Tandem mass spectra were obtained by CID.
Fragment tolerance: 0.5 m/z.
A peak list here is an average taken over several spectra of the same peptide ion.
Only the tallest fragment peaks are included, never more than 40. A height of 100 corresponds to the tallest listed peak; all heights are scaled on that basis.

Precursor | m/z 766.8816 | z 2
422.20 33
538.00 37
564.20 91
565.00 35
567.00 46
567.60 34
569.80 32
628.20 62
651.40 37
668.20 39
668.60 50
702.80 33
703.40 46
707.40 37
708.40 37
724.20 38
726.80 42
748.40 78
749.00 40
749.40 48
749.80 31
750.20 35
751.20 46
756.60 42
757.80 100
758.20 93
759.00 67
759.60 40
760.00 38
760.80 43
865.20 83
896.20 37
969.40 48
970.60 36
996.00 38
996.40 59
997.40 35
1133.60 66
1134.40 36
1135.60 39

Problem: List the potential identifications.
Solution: KASLHMVSDAAGSMK 99%

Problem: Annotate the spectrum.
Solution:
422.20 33 y4
538.00 37 unassigned
564.20 91 y6
565.00 35 unassigned
567.00 46 unassigned
567.60 34 unassigned
569.80 32 unassigned
628.20 62 unassigned
651.40 37 unassigned
668.20 39 b6
668.60 50 unassigned
702.80 33 y14^2+
703.40 46 unassigned
707.40 37 unassigned
708.40 37 unassigned
724.20 38 unassigned
726.80 42 unassigned
748.40 78 unassigned
749.00 40 unassigned
749.40 48 unassigned
749.80 31 unassigned
750.20 35 unassigned
751.20 46 unassigned
756.60 42 unassigned
757.80 100 precursor-H2O^2+
758.20 93 unassigned
759.00 67 unassigned
759.60 40 unassigned
760.00 38 unassigned
760.80 43 unassigned
865.20 83 y9
896.20 37 unassigned
969.40 48 b9
970.60 36 b9 isotope
996.00 38 unassigned
996.40 59 y10
997.40 35 y10 isotope
1133.60 66 y11
1134.40 36 y11 isotope
1135.60 39 unassigned

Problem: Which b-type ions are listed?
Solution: b6 and b9.

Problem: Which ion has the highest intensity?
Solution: The annotation at m/z 757.80 is precursor-H2O^2+, which stands for the whole peptide after loss of water.

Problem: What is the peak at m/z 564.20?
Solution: m/z 564.20 is identified as y6, representing the last 6 residues (AAGSMK), charge 1+.

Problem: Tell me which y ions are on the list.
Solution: y4, y6, y9, y10, y11 and y14.